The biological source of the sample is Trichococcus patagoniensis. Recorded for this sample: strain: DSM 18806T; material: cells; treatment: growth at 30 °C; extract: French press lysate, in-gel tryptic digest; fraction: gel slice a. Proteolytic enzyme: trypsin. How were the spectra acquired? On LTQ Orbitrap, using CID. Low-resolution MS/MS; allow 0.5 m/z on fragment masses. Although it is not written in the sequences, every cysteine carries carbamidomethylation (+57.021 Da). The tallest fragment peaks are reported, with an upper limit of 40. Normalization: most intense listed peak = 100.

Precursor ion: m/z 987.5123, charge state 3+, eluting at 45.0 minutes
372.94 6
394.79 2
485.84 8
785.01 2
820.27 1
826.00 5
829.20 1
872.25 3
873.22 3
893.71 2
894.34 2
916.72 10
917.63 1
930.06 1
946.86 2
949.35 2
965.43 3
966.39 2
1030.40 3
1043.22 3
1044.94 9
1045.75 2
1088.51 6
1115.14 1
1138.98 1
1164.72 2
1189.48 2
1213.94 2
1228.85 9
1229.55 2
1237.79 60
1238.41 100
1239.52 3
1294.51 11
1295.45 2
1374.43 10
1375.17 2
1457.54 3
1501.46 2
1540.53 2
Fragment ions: 1043.22 (y9) | 1457.54 (y13) | 894.34 (y16++) | 1044.94 (y20++) | 1088.51 (y21++) | 1189.48 (y23++) | 1238.41 (y24++) | 1294.51 (y25++) | 1374.43 (y26++) | 916.72 (y26+++) | 372.94 (b3) | 485.84 (b4) | 872.25 (b8) | 1030.40 (b10) | 1228.85 (y24-H2O++)
Best hit: LVCIPTTSGTGSEVTPFAVITDSETHIK, near certain, 99%
Formula: C129H210N32O45S
Error: +10.2 ppm
Matched intensity: 63%
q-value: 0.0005
Precursor neutral mass: 2959.515 Da
Residues whose order the peaks leave open: L1-V2, G9-T10, G11-S12, E13-T15, P16-V19, I20-K28